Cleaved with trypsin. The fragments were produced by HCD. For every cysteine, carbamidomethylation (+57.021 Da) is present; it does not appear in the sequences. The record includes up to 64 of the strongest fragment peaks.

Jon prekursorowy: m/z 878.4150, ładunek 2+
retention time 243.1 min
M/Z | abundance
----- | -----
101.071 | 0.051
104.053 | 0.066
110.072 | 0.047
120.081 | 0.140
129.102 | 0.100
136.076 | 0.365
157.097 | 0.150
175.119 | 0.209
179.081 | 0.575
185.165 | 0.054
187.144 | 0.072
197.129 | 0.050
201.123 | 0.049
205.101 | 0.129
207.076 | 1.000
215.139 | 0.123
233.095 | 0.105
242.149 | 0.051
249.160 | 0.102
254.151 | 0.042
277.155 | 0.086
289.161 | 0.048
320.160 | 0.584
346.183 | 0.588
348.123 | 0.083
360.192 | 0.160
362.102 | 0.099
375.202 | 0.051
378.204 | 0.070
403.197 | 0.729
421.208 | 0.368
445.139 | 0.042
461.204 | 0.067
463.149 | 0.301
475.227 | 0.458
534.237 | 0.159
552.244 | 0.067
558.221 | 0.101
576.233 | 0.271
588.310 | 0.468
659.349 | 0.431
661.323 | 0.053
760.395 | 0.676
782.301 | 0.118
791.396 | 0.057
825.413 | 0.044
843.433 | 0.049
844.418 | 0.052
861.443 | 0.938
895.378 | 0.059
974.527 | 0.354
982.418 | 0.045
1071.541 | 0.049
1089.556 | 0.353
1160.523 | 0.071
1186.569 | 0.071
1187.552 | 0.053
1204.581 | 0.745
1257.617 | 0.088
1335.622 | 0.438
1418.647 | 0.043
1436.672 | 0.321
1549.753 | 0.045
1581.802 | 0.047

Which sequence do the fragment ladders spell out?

Precursor at m/z 878.4150 and 2+, hence neutral mass 1754.815 Da.

We read the y series from the C-terminus, starting from water plus a proton (19.018):
y1 175.119: +156.101 = R
y2 289.161: +114.042 = N
y3 346.183: +57.022 = G
y4 475.227: +129.044 = E
y5 588.310: +113.083 = L/I
y6 659.349: +71.039 = A
y7 760.395: +101.046 = T
y8 861.443: +101.048 = T
y9 974.527: +113.084 = L/I
y10 1089.556: +115.029 = D
y11 1204.581: +115.025 = D
y12 1335.622: +131.041 = M
y13 1436.672: +101.050 = T
y14 1549.753: +113.081 = L/I
Taking the last y ion from MH+ leaves 206.07 = Y with the terminal +43.01

b series, N-terminal end first, starting from the mass of a proton (1.007):
b1 207.076: +206.069 = Y with the terminal +43.01
b2 320.160: +113.084 = L/I
b3 421.208: +101.048 = T
b4 552.244: +131.036 = M
b6 782.301: +230.057 = maybe D + D
b7 895.378: +113.077 = L/I

The matched peptide is (carb)-YLTMDDLTTALEGNR, calculated mass 1754.815 Da. The masses do not tell L from I, so that choice is not read from the ladders.

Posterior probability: 99%
Fragment annotation:
imm. M	104.05
imm. Y	136.08
y1	175.12
a1	179.08
int LT-CO	187.14
int LT-H2O	197.13
int TM-CO	205.10
b1	207.08
int LT	215.14
int TM	233.10
y2	289.16
b2	320.16
y3	346.18
int TMD	348.12
int MDD	362.10
b3-H2O	403.20
b3	421.21
int LTMD	461.20
int TMDD	463.15
y4	475.23
b4-H2O	534.24
b4	552.24
y5	588.31
y6	659.35
y7	760.40
b6	782.30
y8-H2O	843.43
y8-NH3	844.42
y8	861.44
b7	895.38
y9	974.53
y10-H2O	1071.54
y10	1089.56
y11-H2O	1186.57
y11-NH3	1187.55
y11	1204.58
y12	1335.62
y13-H2O	1418.65
y13	1436.67
y14	1549.75